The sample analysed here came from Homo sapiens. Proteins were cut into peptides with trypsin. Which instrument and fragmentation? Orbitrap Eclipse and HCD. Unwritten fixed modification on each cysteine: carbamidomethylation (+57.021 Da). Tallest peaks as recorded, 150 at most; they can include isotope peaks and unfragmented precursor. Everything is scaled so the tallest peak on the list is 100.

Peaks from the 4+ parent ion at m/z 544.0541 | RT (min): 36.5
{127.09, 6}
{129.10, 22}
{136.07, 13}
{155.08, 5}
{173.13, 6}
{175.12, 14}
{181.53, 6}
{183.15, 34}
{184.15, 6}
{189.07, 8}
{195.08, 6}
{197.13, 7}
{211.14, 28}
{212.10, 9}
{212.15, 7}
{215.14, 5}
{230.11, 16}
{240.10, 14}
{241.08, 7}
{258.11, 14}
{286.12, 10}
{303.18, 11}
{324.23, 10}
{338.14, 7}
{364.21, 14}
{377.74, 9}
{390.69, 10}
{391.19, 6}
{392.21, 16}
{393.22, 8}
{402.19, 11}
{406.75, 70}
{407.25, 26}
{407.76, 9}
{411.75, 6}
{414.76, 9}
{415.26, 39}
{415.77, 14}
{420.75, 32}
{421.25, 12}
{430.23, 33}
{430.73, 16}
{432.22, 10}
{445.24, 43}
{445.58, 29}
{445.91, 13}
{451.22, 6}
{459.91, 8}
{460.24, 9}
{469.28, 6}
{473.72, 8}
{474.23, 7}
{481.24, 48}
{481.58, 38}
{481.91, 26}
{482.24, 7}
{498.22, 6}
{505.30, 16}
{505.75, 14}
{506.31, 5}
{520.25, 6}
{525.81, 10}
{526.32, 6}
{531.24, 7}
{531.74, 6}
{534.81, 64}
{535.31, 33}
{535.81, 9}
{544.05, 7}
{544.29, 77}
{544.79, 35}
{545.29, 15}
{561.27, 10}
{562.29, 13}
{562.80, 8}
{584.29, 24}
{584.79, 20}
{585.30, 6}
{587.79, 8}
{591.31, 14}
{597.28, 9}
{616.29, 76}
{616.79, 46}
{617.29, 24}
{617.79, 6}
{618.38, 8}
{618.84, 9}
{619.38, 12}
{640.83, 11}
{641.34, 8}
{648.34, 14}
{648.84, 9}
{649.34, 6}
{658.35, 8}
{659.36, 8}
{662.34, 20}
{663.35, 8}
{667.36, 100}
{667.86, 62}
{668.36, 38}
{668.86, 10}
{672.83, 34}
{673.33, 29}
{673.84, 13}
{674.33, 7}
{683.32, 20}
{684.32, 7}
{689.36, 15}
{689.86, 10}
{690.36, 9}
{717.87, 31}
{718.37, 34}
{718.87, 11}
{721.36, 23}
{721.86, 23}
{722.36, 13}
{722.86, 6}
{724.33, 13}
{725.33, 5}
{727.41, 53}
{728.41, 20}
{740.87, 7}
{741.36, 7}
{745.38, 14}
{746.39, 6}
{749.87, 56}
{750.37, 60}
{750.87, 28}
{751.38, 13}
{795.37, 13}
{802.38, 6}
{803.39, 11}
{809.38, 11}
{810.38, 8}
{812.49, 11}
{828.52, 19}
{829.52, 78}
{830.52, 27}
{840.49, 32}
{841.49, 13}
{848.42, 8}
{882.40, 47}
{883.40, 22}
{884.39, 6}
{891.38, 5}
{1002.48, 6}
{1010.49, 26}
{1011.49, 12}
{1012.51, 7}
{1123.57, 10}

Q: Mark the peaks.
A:
Y immonium 136.07
y1 175.12
y2 303.18
int(IPL) 324.23
b6^2+ 364.21
b7-H2O^2+ 411.75
b7^2+ 420.75
b7^2+ isotope 421.25
y3 432.22
y11^3+ 445.24
y11^3+ isotope 445.58
y11^3+ 2nd isotope 445.91
b8^2+ 469.28
y8^2+ 505.75
b9^2+ 525.81
precursor^4+ 544.05
y4 561.27
y9^2+ 562.29
y10^2+ 618.84
y11-H2O^2+ 658.35
y11^2+ 667.36
y11^2+ isotope 667.86
y11^2+ 2nd isotope 668.36
y11^2+ 3rd isotope 668.86
y5 724.33
y5 isotope 725.33
b6 727.41
b6 isotope 728.41
y6 795.37
a7 812.49
b7 840.49
b7 isotope 841.49
y7 882.40
y7 isotope 883.40
y8 1010.49
y8 isotope 1011.49
y9 1123.57

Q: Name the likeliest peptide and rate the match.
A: {"AKRLEEIPLIKSAYEEQR": "99%"}
Probable second peptide in the scan: MGPLGLDHM[+15.9949]ASSIER, 3+, precursor 543.93. Ions: b2 189.07, b3 286.12, y5 591.31, y6 662.34, y7 809.38